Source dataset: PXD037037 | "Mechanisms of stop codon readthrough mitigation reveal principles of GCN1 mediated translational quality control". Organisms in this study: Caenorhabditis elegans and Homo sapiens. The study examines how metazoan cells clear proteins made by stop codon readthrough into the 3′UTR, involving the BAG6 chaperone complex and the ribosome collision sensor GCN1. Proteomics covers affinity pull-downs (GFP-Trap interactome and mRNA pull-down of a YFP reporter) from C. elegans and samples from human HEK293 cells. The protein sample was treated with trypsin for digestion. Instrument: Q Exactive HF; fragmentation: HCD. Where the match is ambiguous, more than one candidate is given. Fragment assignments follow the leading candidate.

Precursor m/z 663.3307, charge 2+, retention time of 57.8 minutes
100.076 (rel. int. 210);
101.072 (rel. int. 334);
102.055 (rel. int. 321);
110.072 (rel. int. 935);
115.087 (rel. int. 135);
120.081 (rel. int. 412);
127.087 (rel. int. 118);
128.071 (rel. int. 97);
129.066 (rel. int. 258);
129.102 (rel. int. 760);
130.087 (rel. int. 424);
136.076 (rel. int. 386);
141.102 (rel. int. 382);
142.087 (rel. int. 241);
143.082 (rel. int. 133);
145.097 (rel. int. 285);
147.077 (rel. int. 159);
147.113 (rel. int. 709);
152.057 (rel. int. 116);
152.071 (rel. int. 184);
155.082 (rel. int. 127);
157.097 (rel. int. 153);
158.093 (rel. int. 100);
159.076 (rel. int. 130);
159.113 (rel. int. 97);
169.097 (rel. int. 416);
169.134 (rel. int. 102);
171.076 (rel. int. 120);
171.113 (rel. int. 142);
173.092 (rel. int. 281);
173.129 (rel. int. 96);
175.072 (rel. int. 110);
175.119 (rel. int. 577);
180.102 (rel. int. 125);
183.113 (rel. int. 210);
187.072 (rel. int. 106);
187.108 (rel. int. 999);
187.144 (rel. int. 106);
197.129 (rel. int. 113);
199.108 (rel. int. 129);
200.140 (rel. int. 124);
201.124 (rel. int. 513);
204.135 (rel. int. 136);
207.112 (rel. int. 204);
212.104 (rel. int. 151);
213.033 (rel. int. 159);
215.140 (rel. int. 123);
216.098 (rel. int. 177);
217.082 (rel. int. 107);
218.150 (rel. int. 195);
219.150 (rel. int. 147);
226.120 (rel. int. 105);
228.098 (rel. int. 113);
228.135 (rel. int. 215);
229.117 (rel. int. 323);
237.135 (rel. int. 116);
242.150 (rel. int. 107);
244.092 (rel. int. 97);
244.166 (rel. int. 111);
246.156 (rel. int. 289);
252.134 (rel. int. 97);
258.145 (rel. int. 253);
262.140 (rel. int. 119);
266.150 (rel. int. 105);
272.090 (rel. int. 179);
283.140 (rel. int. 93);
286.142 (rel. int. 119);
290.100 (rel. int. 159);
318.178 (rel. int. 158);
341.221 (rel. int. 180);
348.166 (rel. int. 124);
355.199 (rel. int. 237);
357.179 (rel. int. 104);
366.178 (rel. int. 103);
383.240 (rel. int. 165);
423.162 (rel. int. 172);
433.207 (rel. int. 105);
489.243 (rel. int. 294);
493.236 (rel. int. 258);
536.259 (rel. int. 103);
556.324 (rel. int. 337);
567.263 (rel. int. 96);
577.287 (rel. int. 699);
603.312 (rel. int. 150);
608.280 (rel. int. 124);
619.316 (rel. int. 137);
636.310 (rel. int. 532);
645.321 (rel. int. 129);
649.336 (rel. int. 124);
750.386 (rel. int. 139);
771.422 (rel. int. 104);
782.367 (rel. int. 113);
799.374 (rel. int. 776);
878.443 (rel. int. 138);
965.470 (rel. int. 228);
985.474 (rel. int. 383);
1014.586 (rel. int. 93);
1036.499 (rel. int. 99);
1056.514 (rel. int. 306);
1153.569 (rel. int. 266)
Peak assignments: {"y1+": 175.119, "y2+": 246.156, "y5+": 489.243, "y6+": 636.310, "y7+": 799.374, "y8+": 985.474, "y8++": 493.236, "y9+": 1056.514, "y10+": 1153.569, "y10++": 577.287, "b2+": 173.092, "y1-NH3+": 158.093, "b2-H2O+": 155.082, "b3-H2O+": 252.134, "b11-H2O++": 567.263, "a2+": 145.097, "a3+": 242.150, "GGE internal": 244.092, "PAK(cm) internal": 355.199, "E immonium": 102.055, "F immonium": 120.081, "Y immonium": 136.076}
Proposed sequence: ATPAK(cm)YFGGEAR 0.75; or something unlisted 0.25